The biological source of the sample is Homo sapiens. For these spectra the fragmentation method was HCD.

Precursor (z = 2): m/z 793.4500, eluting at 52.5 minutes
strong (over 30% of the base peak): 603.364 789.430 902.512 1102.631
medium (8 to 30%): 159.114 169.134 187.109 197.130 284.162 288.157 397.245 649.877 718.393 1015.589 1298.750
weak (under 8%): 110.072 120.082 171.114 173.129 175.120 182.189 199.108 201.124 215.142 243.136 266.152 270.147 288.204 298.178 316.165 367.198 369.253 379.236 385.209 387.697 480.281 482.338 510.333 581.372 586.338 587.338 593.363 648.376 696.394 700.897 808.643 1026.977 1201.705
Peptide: SVTPVSLLADPAFIR (confident)
Formula: C73H120N18O21
Precursor mass error: -1.3 ppm
Bonds covered: 11 of 14
Source protein: Branched-chain-amino-acid aminotransferase, mitochondrial (BCAT2, O15382)
Species: Homo sapiens
Stretches of unproven order: S1-V2, P11-F13
Assigned peaks: 120.08: imm F; 159.11: a2; 169.13: internal-PV-CO; 171.11: internal-TP-CO; 173.13: internal-VT-CO; 175.12: y1; 187.11: b2; 197.13: internal-PV; 199.11: internal-TP; 201.12: internal-VT; 266.15: internal-PVS-H2O; 270.15: b3-H2O; 284.16: internal-PVS; 288.16: b3; 288.20: y2; 298.18: internal-VTP; 316.17: internal-PAF; 367.20: b4-H2O; 385.21: b4; 397.25: internal-VTPV; 510.33: internal-PVSLL; 581.37: internal-PVSLLA; 586.34: y5-NH3; 603.36: y5; 649.88: y12^2; 718.39: y6; 789.43: y7; 902.51: y8; 1015.59: y9; 1102.63: y10; 1201.71: y11; 1298.75: y12